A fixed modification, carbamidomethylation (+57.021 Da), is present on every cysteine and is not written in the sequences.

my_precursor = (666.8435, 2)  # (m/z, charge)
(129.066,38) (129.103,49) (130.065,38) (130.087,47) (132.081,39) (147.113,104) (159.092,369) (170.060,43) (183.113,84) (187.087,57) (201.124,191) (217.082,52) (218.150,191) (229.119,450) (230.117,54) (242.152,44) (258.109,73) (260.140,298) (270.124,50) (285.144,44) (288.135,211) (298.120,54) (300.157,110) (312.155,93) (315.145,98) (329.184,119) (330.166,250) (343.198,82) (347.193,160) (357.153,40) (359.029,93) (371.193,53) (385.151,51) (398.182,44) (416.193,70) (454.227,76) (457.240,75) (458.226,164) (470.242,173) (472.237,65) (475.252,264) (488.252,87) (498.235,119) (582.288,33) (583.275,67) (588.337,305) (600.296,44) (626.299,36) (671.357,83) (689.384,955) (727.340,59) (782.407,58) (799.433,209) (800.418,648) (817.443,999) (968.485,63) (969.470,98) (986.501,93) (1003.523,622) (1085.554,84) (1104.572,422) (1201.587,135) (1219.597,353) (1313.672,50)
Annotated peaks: 147.11 is y1 | 218.15 is y2 | 347.19 is y3 | 475.25 is y4 | 588.34 is y5 | 689.38 is y6 | 817.44 is y7 | 1003.52 is y8 | 1104.57 is y9 | 1219.60 is y10 | 229.12 is b2 | 330.17 is b3 | 986.50 is b8 | 129.10 is y1-H2O | 130.09 is y1-NH3 | 329.18 is y3-H2O | 457.24 is y4-H2O | 458.23 is y4-NH3 | 799.43 is y7-H2O | 800.42 is y7-NH3 | 1201.59 is y10-H2O | 312.16 is b3-H2O | 498.24 is b4-H2O | 626.30 is b5-H2O | 727.34 is b6-H2O | 968.49 is b8-H2O | 969.47 is b8-NH3 | 201.12 is a2 | 217.08 is internal DT | 242.15 is internal LQ | 258.11 is internal QE | 260.14 is internal TW-CO | 270.12 is internal TW-H2O | 288.14 is internal TW | 315.15 is internal WQ | 343.20 is internal QTL | 371.19 is internal LQE | 398.18 is internal TWQ-H2O | 416.19 is internal TWQ | 159.09 is Imm-W
Interpretation: LDTWQTLQEAK (99%)
PTMs: none | Molecular formula: C59H93N15O20 | Explained intensity: 85% | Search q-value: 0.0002 | Source protein: Extended synaptotagmin-2-A isoform X1 (LOC113492714, A0A7E5VCV0) | Position in protein: 403-413 | Taxon: Trichoplusia ni | Stretches of unproven order: none

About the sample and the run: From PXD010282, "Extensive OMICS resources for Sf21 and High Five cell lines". Species in the dataset: Spodoptera frugiperda and Trichoplusia ni. Conditions of this sample: strain: High Five; material: cells; extract: tryptic peptides, high pH reversed-phase prefractionated; method: MaxQuant Andromeda peak list, HCD FTMS. Digestion protease: trypsin. The peak lists were processed by MaxQuant, which moves fragments of known charge to their 1+ m/z.